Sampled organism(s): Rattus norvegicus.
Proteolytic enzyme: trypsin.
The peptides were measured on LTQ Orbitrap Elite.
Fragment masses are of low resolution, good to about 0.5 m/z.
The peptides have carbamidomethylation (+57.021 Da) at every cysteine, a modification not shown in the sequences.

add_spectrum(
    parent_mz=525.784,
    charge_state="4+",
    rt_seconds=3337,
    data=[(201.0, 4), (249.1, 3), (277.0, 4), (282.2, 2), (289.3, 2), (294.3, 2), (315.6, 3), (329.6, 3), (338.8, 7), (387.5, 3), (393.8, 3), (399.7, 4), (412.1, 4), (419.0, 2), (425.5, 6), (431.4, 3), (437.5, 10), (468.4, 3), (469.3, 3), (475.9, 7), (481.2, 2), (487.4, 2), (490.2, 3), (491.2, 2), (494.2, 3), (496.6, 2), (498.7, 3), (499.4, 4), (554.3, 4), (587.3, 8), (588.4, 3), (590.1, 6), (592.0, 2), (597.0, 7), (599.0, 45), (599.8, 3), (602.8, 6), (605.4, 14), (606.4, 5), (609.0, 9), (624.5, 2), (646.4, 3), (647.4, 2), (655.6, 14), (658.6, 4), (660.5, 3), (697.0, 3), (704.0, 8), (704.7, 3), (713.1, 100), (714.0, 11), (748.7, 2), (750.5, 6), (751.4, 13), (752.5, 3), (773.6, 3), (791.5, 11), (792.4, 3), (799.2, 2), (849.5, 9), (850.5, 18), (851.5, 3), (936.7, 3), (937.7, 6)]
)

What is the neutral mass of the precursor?
Mass (neutral) 2099.107 Da, computed as (m/z − 1.00728) × 4.

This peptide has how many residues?
18 residues long.

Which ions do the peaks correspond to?
a2 249.1, b2 277.0, y11^3 437.5, b5-H2O 587.3, y10^2 599.0, b5 605.4, b5 isotope 606.4, y16^3 609.0, y11^2 655.6, y12^2 713.1, b7 791.5, b7 isotope 792.4

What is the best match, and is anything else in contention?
{"YIINTADICTVIVDKPHK": 0.99}

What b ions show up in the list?
b2, b5 and b7.

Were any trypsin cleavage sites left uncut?
It has none.